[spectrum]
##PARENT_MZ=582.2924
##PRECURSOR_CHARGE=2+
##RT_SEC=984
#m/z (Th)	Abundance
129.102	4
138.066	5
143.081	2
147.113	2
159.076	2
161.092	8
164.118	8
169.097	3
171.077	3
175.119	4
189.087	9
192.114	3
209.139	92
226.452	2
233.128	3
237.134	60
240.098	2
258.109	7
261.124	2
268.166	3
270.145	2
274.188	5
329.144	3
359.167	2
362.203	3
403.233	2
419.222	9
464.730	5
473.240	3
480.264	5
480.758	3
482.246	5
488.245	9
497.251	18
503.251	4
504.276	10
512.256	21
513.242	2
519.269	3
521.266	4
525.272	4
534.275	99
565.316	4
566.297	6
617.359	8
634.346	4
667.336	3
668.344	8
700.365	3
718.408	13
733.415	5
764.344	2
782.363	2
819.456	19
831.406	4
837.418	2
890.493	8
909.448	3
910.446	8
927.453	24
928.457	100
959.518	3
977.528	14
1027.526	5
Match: HVPYTFGGGTK (near certain, 99%)
Modified residues: none | Error: -5.9 ppm | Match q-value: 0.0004 | Measured neutral mass: 1162.570 Da | Peptide ends: one end was not made by the enzyme
Fragment matches: {"209.139": "a(2)", "237.134": "b(2)", "927.453": "y(9)", "497.251": "b(4)", "419.222": "y(5)", "566.297": "y(6)", "129.102": "y(1)-H2O", "667.336": "y(7)", "362.203": "y(4)", "909.448": "y(9)-H2O", "147.113": "y(1)"}

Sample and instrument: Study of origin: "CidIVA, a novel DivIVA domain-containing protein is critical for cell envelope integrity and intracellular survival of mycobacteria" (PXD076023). Sample details: organism: Mycobacterium smegmatis; material: cell lysate immunoprecipitate; treatment: anti-FLAG pull-down; time: 12 h growth. Peptides were generated by digestion with trypsin. Spectra from orbitrap, fragmentation method HCD.